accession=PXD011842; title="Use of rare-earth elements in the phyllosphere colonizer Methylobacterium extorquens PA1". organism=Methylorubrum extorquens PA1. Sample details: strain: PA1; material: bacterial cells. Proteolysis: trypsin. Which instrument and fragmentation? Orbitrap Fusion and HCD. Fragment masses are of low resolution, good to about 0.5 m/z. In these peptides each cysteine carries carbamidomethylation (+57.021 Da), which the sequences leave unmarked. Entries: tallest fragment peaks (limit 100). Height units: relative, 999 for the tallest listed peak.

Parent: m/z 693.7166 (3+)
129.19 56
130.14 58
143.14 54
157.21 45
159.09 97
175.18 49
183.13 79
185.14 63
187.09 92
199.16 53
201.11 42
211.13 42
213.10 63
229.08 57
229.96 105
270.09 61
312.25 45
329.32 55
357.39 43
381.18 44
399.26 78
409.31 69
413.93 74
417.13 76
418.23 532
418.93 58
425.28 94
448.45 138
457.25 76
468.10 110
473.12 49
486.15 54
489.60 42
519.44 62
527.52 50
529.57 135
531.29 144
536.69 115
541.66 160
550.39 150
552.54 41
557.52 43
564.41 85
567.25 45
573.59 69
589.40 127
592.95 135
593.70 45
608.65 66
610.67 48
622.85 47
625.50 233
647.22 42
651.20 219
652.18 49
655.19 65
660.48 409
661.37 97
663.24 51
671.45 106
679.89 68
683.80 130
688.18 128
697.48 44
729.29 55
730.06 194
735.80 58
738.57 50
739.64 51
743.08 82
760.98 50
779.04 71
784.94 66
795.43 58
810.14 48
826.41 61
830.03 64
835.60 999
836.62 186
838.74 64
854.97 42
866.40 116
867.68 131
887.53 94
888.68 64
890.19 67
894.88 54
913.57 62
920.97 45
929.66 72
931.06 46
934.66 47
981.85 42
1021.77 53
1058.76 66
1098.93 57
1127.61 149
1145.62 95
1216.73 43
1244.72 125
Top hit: RLFATAPDGESVPISLLHR 0.99
Mods: none | Formula: C93H151N27O27 | Monoisotopic mass: 2078.1273 Da | Matched intensity: 41% | Backbone bonds with an ion: 11 of 18 | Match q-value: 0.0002
Labelled peaks: 129.19 a1+, 175.18 y1+, 312.25 y2+, 418.23 y7++, 425.28 y3+, 468.10 y8++ or y13-H2O+++, 564.41 b11-H2O++, 589.40 b5+, 622.85 b12++, 625.50 y5+, 660.48 b6+, 661.37 b6+ isotope, 671.45 b13++, 688.18 parent-H2O+++, 738.57 y6+, 835.60 y7+, 836.62 y7+ isotope, 929.66 b9+, 934.66 y8+, 1021.77 y9+, 1127.61 b11-H2O+, 1145.62 b11+, 1244.72 b12+